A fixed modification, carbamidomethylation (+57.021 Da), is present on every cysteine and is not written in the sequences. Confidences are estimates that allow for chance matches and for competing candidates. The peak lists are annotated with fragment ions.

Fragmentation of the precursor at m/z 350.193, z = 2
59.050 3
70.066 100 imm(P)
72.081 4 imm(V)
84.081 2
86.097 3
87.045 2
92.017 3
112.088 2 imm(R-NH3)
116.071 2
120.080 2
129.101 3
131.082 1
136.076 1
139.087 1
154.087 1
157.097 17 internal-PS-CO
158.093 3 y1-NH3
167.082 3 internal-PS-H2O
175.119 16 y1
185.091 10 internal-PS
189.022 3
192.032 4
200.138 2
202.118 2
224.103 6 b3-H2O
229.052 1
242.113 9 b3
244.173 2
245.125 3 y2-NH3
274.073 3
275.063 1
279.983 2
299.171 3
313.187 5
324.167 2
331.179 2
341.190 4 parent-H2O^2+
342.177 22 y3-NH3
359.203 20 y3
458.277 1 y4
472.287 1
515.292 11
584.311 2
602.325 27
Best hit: SGPVPSR, probability 30% / SPGVPSR, probability 20%
Precursor neutral mass: 698.371 Da

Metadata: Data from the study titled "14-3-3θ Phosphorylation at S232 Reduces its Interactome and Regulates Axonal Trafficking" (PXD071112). Sample origin: Mus musculus. Experimental condition: material: cerebral cortex; genotype: 14-3-3θ S232D knock-in; sex: male; time: 3 months of age; extract: anti-14-3-3θ immunoprecipitation. Enzyme: trypsin. Instrument: LTQ Orbitrap Velos (fragmentation by HCD).